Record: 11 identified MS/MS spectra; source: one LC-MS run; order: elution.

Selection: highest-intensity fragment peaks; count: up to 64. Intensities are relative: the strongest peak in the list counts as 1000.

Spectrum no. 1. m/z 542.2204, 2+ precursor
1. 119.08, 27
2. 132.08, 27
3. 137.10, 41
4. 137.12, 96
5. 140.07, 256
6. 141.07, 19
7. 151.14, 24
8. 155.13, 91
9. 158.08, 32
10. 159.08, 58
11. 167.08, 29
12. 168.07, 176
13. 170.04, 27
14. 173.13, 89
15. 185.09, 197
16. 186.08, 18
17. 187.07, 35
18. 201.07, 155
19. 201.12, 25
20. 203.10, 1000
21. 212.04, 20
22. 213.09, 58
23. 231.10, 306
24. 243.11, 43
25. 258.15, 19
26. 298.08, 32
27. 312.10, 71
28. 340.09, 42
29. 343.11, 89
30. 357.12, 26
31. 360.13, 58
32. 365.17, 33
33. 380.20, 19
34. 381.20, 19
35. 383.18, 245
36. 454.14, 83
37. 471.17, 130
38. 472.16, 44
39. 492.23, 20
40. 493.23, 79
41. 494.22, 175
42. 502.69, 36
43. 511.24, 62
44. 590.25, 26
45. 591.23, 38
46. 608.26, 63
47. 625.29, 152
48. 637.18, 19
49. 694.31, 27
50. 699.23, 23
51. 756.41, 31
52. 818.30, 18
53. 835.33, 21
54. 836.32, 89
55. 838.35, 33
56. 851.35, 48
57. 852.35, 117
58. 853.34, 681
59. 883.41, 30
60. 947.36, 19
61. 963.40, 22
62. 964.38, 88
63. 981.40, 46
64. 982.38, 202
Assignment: TEC[+125.0477]NQC[+125.0477]K[+8.0142]
How sure: 0.90
Lower-ranked matches: -
What each peak is: 155.13 = y1; 383.18 = y2; 511.24 = y3; 625.29 = y4; 853.34 = y5; 982.38 = y6; 231.10 = b2; 137.12 = y1-18; 365.17 = y2-18; 493.23 = y3-18; 494.22 = y3-17; 608.26 = y4-17; 836.32 = y5-17; 964.38 = y6-18; 213.09 = b2-18; 203.10 = a2; 243.11 = NQ internal; 343.11 = C[+125.0477]N internal; 357.12 = QC[+125.0477] internal; 471.17 = C[+125.0477]NQ internal; 699.23 = C[+125.0477]NQC[+125.0477] internal

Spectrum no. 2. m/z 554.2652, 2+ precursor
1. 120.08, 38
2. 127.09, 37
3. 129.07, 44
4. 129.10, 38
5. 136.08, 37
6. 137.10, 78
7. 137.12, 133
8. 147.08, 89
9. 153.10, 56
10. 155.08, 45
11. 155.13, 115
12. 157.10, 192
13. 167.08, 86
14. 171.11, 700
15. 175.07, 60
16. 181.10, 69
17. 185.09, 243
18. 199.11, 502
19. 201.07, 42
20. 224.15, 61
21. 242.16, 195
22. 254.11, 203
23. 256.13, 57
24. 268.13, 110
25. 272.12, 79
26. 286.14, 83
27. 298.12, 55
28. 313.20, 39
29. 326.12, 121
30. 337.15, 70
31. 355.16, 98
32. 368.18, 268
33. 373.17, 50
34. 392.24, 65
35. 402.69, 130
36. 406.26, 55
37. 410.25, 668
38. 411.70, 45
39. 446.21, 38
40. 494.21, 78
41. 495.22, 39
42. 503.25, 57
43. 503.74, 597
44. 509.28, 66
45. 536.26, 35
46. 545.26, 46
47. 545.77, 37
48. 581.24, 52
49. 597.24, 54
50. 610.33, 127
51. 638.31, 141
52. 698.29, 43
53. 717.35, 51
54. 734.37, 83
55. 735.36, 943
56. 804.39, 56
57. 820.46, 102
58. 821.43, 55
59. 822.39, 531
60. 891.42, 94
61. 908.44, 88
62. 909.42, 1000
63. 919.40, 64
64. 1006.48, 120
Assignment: TPSSPC[+125.0477]PASK[+8.0142]
How sure: 0.90
Lower-ranked matches: -
What each peak is: 155.13 = y1; 242.16 = y2; 313.20 = y3; 410.25 = y4; 638.31 = y5; 735.36 = y6; 368.18 = y6^2+; 822.39 = y7; 411.70 = y7^2+; 909.42 = y8; 1006.48 = y9; 503.74 = y9^2+; 199.11 = b2; 286.14 = b3; 373.17 = b4; 698.29 = b6; 137.12 = y1-18; 224.15 = y2-18; 392.24 = y4-18; 717.35 = y6-18; 804.39 = y7-18; 402.69 = y7-18^2+; 891.42 = y8-18; 446.21 = y8-18^2+; 495.22 = y9-17^2+; 181.10 = b2-18; 268.13 = b3-18; 355.16 = b4-18; 171.11 = a2; 545.26 = precursor-18^2+; 147.08 = SS-28 internal; 157.10 = PS-28 internal; 167.08 = PS-18 internal; 175.07 = SS internal; 185.09 = PS internal; 254.11 = PSS-18 internal; 256.13 = PAS internal; 272.12 = PSS internal; 298.12 = PC[+125.0477]-28 internal; 326.12 = PC[+125.0477] internal; 494.21 = PC[+125.0477]PA internal; 581.24 = PC[+125.0477]PAS internal; 597.24 = PSSPC[+125.0477] internal

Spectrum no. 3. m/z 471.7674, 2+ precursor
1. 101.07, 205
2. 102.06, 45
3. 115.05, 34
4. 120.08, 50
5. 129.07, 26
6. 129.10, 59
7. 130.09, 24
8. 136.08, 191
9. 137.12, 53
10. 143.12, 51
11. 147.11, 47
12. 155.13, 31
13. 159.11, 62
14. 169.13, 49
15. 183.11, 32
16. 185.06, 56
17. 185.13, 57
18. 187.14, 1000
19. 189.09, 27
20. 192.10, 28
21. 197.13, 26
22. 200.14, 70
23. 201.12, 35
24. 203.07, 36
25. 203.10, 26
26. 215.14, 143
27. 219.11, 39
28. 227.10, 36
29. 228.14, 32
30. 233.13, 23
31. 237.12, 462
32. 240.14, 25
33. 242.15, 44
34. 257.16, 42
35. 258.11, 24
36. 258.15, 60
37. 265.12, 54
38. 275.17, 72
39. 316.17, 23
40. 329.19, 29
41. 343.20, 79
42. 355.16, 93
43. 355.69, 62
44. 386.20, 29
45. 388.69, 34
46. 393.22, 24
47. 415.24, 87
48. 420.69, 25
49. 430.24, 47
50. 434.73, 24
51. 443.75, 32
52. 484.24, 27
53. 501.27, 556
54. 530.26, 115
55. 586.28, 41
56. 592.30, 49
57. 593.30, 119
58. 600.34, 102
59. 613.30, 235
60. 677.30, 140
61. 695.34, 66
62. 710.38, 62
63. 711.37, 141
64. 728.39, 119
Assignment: TIQVPQ[Deamidated]QK
How sure: 0.95
Lower-ranked matches: -
Matched intensity: 52%
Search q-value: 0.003
What each peak is: 147.11 = y1; 275.17 = y2; 501.27 = y4; 600.34 = y5; 728.39 = y6; 215.14 = b2; 343.20 = b3; 129.10 = y1-18; 130.09 = y1-17; 257.16 = y2-18; 258.15 = y2-17; 484.24 = y4-17; 711.37 = y6-17; 197.13 = b2-18; 187.14 = a2; 200.14 = QV-28 internal; 227.10 = PQ[Deamidated] internal; 228.14 = QV internal; 258.11 = Q[Deamidated]Q internal; 355.16 = PQ[Deamidated]Q internal; 101.07 = immonium Q

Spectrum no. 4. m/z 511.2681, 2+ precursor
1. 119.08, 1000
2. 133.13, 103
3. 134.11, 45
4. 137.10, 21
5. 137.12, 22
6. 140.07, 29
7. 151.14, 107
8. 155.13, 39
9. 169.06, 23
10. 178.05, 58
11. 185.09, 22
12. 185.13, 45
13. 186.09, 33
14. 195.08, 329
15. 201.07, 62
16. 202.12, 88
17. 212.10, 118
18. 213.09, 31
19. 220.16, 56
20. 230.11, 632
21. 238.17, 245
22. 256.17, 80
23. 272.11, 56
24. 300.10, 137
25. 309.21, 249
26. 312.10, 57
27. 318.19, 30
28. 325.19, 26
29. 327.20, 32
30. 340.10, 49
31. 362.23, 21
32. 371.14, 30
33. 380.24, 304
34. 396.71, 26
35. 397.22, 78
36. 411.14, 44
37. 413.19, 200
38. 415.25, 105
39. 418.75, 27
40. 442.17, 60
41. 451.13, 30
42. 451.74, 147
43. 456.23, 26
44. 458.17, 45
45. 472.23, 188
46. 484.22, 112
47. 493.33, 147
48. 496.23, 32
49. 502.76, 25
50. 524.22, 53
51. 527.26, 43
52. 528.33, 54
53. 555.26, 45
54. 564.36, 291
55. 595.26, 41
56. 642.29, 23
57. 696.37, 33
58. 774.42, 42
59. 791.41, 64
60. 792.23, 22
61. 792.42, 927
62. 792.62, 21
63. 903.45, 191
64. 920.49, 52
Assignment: TQC[+125.0477]ALAASK[+4.0251]
How sure: 0.90
Lower-ranked matches: -
What each peak is: 151.14 = y1; 238.17 = y2; 309.21 = y3; 380.24 = y4; 493.33 = y5; 564.36 = y6; 792.42 = y7; 396.71 = y7^2+; 920.49 = y8; 230.11 = b2; 458.17 = b3; 642.29 = b5; 133.13 = y1-18; 134.11 = y1-17; 220.16 = y2-18; 362.23 = y4-18; 774.42 = y7-18; 903.45 = y8-17; 451.74 = y8-18^2+; 212.10 = b2-18; 213.09 = b2-17; 202.12 = a2; 502.76 = precursor-17^2+; 185.13 = AL internal; 256.17 = ALA internal; 272.11 = C[+125.0477]A-28 internal; 300.10 = C[+125.0477]A internal; 327.20 = ALAA internal; 413.19 = C[+125.0477]AL internal; 484.22 = C[+125.0477]ALA internal

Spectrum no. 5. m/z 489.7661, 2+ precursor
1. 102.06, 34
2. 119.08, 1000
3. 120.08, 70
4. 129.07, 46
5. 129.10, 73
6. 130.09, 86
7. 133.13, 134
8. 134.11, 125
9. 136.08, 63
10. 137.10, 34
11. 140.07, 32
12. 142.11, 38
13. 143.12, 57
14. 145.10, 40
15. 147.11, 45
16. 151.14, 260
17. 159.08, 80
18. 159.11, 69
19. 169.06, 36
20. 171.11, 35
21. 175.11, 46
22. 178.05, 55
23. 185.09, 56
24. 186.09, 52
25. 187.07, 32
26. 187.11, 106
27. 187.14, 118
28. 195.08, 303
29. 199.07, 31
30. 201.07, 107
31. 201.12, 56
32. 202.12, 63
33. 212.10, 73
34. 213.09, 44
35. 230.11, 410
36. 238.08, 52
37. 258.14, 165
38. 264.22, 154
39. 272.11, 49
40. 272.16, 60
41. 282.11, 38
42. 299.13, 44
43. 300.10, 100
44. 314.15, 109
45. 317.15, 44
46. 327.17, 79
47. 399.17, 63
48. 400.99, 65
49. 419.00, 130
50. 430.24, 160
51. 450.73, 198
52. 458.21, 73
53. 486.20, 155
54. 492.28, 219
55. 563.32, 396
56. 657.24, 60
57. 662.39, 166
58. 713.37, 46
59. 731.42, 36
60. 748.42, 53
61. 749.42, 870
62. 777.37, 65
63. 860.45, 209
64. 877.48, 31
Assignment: TQSVAC[+125.0477]IK[+4.0251]
How sure: 0.90
Lower-ranked matches: -
What each peak is: 151.14 = y1; 264.22 = y2; 492.28 = y3; 563.32 = y4; 662.39 = y5; 749.42 = y6; 877.48 = y7; 230.11 = b2; 317.15 = b3; 133.13 = y1-18; 134.11 = y1-17; 860.45 = y7-17; 430.24 = y7-18^2+; 212.10 = b2-18; 213.09 = b2-17; 299.13 = b3-18; 202.12 = a2; 143.12 = VA-28 internal; 159.11 = SV-28 internal; 171.11 = VA internal; 187.11 = SV internal; 258.14 = SVA internal; 272.11 = AC[+125.0477]-28 internal; 300.10 = AC[+125.0477] internal; 399.17 = VAC[+125.0477] internal; 486.20 = SVAC[+125.0477] internal

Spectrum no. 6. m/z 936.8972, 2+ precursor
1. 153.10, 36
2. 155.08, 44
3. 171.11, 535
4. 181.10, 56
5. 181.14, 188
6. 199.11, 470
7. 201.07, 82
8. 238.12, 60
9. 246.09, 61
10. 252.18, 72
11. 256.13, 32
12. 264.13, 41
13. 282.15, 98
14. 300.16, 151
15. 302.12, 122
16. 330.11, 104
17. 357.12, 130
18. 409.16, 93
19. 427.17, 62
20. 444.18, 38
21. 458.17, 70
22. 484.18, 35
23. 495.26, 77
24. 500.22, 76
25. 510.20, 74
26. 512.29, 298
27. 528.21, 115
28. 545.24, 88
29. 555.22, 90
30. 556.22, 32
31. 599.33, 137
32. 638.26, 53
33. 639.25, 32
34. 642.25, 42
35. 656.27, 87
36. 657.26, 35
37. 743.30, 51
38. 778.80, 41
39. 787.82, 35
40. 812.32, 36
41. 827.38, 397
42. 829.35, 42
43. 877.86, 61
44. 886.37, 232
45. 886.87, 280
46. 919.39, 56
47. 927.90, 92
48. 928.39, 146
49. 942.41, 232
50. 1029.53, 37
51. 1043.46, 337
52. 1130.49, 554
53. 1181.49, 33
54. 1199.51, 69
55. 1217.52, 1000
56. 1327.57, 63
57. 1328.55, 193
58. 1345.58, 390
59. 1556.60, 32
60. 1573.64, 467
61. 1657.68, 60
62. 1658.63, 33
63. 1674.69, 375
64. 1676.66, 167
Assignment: TPTC[+125.0477]QSSTDC[+125.0477]SPYAR[+6.0201]
How sure: 0.90
Lower-ranked matches: -
What each peak is: 181.14 = y1; 252.18 = y2; 512.29 = y4; 599.33 = y5; 827.38 = y6; 942.41 = y7; 1043.46 = y8; 1130.49 = y9; 1217.52 = y10; 1345.58 = y11; 1573.64 = y12; 1674.69 = y13; 886.37 = y14^2+; 199.11 = b2; 300.16 = b3; 528.21 = b4; 656.27 = b5; 743.30 = b6; 495.26 = y4-17; 1199.51 = y10-18; 1327.57 = y11-18; 1328.55 = y11-17; 1556.60 = y12-17; 778.80 = y12-17^2+; 877.86 = y14-17^2+; 181.10 = b2-18; 282.15 = b3-18; 510.20 = b4-18; 638.26 = b5-18; 812.32 = b7-18; 171.11 = a2; 500.22 = a4; 927.90 = precursor-18^2+; 928.39 = precursor-17^2+; 302.12 = TC[+125.0477]-28 internal; 330.11 = TC[+125.0477] internal; 357.12 = C[+125.0477]Q internal; 409.16 = PTC[+125.0477]-18 internal; 427.17 = PTC[+125.0477] internal; 458.17 = TC[+125.0477]Q internal; 555.22 = PTC[+125.0477]Q internal; 886.87 = y14^2+ 13C

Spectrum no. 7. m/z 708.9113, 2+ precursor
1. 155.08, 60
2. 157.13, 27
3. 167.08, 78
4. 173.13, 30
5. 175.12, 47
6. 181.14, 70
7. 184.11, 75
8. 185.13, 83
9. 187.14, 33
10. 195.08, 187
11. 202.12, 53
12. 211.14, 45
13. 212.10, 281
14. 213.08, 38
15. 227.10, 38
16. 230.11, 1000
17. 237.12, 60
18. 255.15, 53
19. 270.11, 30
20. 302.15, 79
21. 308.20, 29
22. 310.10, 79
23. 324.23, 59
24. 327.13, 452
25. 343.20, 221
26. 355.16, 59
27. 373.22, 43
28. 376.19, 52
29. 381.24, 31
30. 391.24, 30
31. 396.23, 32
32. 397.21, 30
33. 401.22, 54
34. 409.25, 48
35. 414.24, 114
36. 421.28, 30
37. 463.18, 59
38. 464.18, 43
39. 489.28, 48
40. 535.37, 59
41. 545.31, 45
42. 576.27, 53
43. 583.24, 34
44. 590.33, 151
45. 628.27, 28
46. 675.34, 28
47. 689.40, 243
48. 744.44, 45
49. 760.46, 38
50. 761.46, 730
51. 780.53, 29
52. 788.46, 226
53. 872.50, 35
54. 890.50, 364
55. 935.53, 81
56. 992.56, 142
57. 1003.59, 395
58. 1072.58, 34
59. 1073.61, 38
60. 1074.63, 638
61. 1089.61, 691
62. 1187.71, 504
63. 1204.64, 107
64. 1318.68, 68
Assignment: TQIALEPEQILR[Label:13C(6)]
How sure: 0.99
Lower-ranked matches: -
Matched intensity: 55%
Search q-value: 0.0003
What each peak is: 181.14 = y1; 535.37 = y4; 761.46 = y6; 890.50 = y7; 1003.59 = y8; 1074.63 = y9; 1187.71 = y10; 230.11 = b2; 343.20 = b3; 414.24 = b4; 744.44 = y6-17; 872.50 = y7-18; 212.10 = b2-18; 213.08 = b2-17; 396.23 = b4-18; 397.21 = b4-17; 202.12 = a2; 157.13 = IA-28 internal; 185.13 = IA internal; 227.10 = EP internal; 355.16 = PEQ internal

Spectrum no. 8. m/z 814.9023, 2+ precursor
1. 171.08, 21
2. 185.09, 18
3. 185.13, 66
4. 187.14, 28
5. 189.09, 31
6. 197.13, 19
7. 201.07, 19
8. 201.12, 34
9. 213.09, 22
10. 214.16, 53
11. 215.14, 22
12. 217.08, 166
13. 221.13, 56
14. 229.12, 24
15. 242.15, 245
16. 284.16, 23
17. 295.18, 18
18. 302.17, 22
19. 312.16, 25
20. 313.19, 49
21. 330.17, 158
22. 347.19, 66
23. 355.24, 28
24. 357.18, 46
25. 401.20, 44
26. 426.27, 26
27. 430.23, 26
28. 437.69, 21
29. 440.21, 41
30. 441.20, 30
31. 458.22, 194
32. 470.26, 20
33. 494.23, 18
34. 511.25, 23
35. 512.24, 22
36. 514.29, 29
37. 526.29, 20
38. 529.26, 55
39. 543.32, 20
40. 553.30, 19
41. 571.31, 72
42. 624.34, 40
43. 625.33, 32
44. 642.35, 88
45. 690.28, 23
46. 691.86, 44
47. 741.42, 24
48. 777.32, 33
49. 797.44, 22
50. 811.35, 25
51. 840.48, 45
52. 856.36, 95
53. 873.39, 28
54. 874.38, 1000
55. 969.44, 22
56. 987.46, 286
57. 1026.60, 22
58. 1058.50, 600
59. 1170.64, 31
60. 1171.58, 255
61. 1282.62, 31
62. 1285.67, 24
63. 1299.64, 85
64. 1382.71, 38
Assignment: TDIQIALPSGC[+125.0477]YGR[+10.0083]
How sure: 0.90
Lower-ranked matches: -
What each peak is: 185.13 = y1; 242.15 = y2; 777.32 = y6; 874.38 = y7; 437.69 = y7^2+; 987.46 = y8; 1058.50 = y9; 1171.58 = y10; 1299.64 = y11; 217.08 = b2; 330.17 = b3; 458.22 = b4; 571.31 = b5; 642.35 = b6; 1282.62 = y11-17; 312.16 = b3-18; 440.21 = b4-18; 441.20 = b4-17; 553.30 = b5-18; 624.34 = b6-18; 189.09 = a2; 302.17 = a3; 430.23 = a4; 185.09 = PS internal; 201.12 = DI-28 internal; 229.12 = DI internal; 313.19 = QIA internal; 355.24 = IQI internal; 426.27 = IQIA internal; 470.26 = DIQI internal

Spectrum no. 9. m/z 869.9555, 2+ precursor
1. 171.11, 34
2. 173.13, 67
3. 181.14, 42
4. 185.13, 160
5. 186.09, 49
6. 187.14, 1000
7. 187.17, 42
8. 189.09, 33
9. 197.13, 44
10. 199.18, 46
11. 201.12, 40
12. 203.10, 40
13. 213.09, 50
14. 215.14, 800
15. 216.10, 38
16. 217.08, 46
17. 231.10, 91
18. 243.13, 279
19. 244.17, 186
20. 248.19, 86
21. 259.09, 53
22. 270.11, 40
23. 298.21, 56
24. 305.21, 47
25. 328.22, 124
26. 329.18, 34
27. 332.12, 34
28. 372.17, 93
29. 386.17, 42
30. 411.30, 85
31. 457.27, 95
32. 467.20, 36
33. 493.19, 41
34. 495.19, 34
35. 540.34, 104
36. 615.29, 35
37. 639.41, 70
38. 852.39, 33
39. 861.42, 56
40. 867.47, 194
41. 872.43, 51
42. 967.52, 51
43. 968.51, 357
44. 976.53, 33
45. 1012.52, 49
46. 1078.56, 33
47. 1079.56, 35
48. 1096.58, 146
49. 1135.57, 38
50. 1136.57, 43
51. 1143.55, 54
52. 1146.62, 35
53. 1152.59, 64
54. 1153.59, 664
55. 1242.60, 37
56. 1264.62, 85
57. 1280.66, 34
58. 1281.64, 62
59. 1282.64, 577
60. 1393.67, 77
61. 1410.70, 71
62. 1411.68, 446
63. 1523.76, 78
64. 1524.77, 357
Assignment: TILEEGQTC[+125.0477]VELIR[+10.0083]
How sure: 0.90
Lower-ranked matches: -
What each peak is: 185.13 = y1; 298.21 = y2; 411.30 = y3; 540.34 = y4; 639.41 = y5; 867.47 = y6; 968.51 = y7; 1096.58 = y8; 1153.59 = y9; 1282.64 = y10; 1411.68 = y11; 1524.77 = y12; 215.14 = b2; 328.22 = b3; 457.27 = b4; 1078.56 = y8-18; 1135.57 = y9-18; 1136.57 = y9-17; 1264.62 = y10-18; 1393.67 = y11-18; 197.13 = b2-18; 187.14 = a2; 186.09 = GQ internal; 231.10 = EE-28 internal; 243.13 = LE internal; 259.09 = EE internal; 1079.56 = y8-18 13C

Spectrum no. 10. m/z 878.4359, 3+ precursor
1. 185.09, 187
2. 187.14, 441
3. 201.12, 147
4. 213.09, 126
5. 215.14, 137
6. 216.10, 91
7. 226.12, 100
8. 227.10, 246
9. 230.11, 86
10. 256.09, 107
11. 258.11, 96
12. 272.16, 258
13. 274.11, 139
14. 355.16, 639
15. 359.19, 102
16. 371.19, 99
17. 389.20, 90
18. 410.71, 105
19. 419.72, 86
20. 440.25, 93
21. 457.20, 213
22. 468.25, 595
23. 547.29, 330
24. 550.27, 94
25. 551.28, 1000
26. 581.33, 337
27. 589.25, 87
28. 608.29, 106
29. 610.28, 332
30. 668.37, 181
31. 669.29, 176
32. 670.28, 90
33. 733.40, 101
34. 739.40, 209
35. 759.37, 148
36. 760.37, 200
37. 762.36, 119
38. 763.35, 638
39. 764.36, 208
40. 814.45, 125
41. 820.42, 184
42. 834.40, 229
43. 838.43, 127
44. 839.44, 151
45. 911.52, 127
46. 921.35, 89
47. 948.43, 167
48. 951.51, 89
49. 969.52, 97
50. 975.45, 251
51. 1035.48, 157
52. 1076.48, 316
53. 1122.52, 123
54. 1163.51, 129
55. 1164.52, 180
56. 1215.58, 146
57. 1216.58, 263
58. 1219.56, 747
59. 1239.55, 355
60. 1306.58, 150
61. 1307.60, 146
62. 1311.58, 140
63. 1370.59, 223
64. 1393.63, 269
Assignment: SAIPEQIISSTLSSPSSNAPDPC[+125.0477]AK[+8.0142]
How sure: 0.90
Lower-ranked matches: -
What each peak is: 551.28 = y4; 763.35 = y6; 834.40 = y7; 948.43 = y8; 1035.48 = y9; 1122.52 = y10; 1219.56 = y11; 610.28 = y11^2+; 1306.58 = y12; 1393.63 = y13; 272.16 = b3; 739.40 = b7; 355.16 = PEQ internal; 371.19 = EQI internal; 389.20 = ISST internal; 457.20 = PSSNA internal; 468.25 = IPEQ internal; 581.33 = PEQII internal; 668.37 = PEQIIS internal

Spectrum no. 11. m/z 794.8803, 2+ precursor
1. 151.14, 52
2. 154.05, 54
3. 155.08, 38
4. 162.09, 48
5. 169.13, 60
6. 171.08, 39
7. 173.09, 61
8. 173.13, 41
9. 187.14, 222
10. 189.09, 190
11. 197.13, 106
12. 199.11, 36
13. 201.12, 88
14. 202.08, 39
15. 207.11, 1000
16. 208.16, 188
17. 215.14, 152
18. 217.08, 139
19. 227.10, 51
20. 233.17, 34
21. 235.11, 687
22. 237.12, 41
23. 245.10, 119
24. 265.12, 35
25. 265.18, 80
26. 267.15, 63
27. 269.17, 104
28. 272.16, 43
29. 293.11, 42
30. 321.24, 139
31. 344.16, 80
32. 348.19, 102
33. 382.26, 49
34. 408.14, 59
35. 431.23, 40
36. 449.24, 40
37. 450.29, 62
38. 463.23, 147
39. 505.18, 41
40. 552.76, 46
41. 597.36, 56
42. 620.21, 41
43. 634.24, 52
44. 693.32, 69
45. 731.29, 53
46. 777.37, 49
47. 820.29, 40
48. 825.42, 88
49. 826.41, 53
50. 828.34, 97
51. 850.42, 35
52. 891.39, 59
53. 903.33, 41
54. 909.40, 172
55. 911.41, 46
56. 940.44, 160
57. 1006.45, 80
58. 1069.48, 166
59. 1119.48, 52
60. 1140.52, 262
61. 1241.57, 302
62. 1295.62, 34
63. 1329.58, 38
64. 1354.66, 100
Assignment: SFLTAEDC[+125.0477]FELGK[+4.0251]
How sure: 0.90
Lower-ranked matches: -
What each peak is: 151.14 = y1; 208.16 = y2; 321.24 = y3; 450.29 = y4; 597.36 = y5; 825.42 = y6; 940.44 = y7; 1069.48 = y8; 1140.52 = y9; 1241.57 = y10; 235.11 = b2; 348.19 = b3; 449.24 = b4; 431.23 = b4-18; 207.11 = a2; 155.08 = TA-18 internal; 173.09 = TA internal; 187.14 = LT-28 internal; 197.13 = LT-18 internal; 215.14 = LT internal; 505.18 = C[+125.0477]FE internal

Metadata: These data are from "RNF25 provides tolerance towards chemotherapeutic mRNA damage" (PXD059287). Species: Homo sapiens. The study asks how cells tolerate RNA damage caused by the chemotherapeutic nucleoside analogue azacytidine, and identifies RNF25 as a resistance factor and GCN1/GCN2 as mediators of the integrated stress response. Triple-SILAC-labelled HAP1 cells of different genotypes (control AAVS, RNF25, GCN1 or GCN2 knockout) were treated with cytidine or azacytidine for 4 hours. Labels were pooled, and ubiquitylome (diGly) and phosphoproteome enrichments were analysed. Sample conditions: strain: HAP1; material: cells; dose: 5 µM; time: 4 hours; extract: diGly (ubiquitin remnant) peptide enrichment. Protease for the digest: trypsin. Spectra were acquired by HCD fragmentation; the instrument was Q Exactive Plus.